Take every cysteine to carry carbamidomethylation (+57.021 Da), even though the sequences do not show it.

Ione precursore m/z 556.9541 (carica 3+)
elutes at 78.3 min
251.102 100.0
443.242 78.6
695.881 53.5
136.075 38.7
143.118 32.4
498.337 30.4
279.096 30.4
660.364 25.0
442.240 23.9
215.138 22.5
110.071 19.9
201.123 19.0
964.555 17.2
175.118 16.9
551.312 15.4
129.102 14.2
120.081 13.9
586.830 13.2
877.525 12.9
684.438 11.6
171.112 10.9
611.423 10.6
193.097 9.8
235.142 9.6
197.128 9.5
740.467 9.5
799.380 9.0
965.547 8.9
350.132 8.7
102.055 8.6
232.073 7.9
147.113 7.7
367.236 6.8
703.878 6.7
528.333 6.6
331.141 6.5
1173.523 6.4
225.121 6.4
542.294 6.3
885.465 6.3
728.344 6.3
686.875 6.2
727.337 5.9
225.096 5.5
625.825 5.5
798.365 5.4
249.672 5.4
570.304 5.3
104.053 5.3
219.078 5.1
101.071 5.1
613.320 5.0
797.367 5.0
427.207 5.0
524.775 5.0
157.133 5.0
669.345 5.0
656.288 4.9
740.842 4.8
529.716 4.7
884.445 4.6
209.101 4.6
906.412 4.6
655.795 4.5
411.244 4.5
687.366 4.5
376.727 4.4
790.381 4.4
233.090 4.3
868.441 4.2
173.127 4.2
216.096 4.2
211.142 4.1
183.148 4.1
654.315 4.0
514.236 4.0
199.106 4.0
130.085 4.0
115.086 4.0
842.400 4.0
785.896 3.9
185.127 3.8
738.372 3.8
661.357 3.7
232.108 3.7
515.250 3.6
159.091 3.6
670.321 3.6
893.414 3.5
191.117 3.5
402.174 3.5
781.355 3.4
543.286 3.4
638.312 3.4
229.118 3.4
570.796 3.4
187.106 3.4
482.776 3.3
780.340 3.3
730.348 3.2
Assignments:
| m/z | ion |
|---|---|
| 175.118 | y1 +R |
| 498.337 | y4 +PII |
| 249.672 | y4 2+ |
| 611.423 | y5 +L |
| 740.467 | y6 +E |
| 877.525 | y7 +H |
| 964.555 | y8 +S |
| 482.776 | y8 2+ |
| 551.312 | y9 2+ +H |
| 586.830 | y10 2+ +A |
| 660.364 | y11 2+ +F |
| 695.881 | y12 2+ +A |
| 279.096 | b2 +DY |
| 350.132 | b3 +A |
| 529.716 | b9 2+ |
| 686.875 | y12-H2O 2+ |
| 687.366 | y12-NH3 2+ |
| 251.102 | a2 |
| 183.148 | internal LP-CO |
| 209.101 | internal AH |
| 211.142 | internal LP |
| 225.096 | internal HS |
| 427.207 | internal AFAH |
| 102.055 | immonium E |
| 110.071 | immonium H |
| 120.081 | immonium F |
| 136.075 | immonium Y |
Leading candidate: DYAFAHSHELPIIR
Est. probability: 99%
Theoretical neutral mass: 1667.8420 Da
Error: -0.9 ppm
Explained intensity: 47%
Bonds covered: 10 of 13
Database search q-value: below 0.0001
Neutral mass: 1667.840 Da
Probable co-eluting peptide: ELGIACVAVHSTADADAMHVR (4+, m/z 556.52): y3 411.244, y5 613.320, y6 728.344, y7 799.380, y11 1173.523

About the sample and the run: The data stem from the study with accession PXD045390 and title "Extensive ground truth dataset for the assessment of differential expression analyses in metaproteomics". Protein cleavage by trypsin. The instrument was Orbitrap Exploris 480, and the fragmentation method was HCD.